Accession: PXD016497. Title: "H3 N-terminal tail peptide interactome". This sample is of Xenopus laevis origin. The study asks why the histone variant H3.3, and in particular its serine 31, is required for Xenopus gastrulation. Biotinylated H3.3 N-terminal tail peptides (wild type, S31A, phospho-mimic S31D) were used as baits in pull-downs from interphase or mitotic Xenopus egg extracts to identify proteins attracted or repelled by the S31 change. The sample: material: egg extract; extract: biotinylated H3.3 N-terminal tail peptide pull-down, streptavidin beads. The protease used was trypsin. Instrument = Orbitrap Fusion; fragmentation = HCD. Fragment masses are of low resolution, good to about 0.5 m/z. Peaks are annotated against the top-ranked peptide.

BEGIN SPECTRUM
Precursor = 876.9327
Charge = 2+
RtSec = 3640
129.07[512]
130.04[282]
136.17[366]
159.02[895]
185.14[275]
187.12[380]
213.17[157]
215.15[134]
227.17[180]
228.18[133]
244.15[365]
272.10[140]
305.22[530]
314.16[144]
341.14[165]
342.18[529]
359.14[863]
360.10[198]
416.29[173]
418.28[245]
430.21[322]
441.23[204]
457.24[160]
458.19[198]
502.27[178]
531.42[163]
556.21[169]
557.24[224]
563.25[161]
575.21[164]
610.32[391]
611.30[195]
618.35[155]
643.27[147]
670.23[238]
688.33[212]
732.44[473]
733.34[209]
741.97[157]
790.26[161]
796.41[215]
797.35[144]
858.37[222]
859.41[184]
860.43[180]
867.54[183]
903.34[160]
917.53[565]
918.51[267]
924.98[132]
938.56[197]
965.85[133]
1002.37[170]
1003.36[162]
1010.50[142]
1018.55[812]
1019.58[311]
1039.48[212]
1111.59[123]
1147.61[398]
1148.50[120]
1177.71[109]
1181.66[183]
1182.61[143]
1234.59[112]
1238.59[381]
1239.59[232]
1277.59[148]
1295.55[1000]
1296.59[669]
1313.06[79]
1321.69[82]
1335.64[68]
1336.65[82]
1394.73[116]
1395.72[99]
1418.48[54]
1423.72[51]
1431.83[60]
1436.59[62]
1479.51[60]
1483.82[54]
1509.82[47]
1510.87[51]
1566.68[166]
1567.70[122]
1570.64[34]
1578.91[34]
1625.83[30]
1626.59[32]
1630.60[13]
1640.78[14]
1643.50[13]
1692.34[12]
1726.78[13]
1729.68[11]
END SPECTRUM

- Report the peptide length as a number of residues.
  18 amino acid residues.

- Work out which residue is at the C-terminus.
  K (lysine).

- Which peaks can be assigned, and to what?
  305.22 (y3 +GTK); 418.28 (y4 +L); 531.42 (y5 +L); 618.35 (y6 +S); 732.44 (y8 +GG); 917.53 (y10 +GQ); 1018.55 (y11 +T); 1181.66 (y12 +Y); 1238.59 (y13 +G); 1295.55 (y14 +G); 1394.73 (y15 +V); 1509.82 (y16 +D); 1566.68 (y17 +G); 244.15 (b2 +WG); 359.14 (b3 +D); 458.19 (b4 +V); 1335.64 (b14); 129.07 (y1-H2O); 341.14 (b3-H2O); 441.23 (b4-NH3); 1431.83 (b15-NH3); 430.21 (a4); 1578.91 (a17); 136.17 (imm. Y); 360.10 (b3 13C); 733.34 (y8 13C); 918.51 (y10 13C); 1019.58 (y11 13C); 1182.61 (y12 13C); 1239.59 (y13 13C); 1296.59 (y14 13C); 1395.72 (y15 13C); 1510.87 (y16 13C); 1567.70 (y17 13C)

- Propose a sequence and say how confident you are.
  1. WGDVGGYTGQGGSLLGTK: 0.99

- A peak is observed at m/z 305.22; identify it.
  m/z 305.22 is labelled y3, which refers to the last 3 residues (GTK), charge 1+.

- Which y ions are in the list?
  y3, y4, y5, y6, y8, y10, y11, y12, y13, y14, y15, y16 and y17.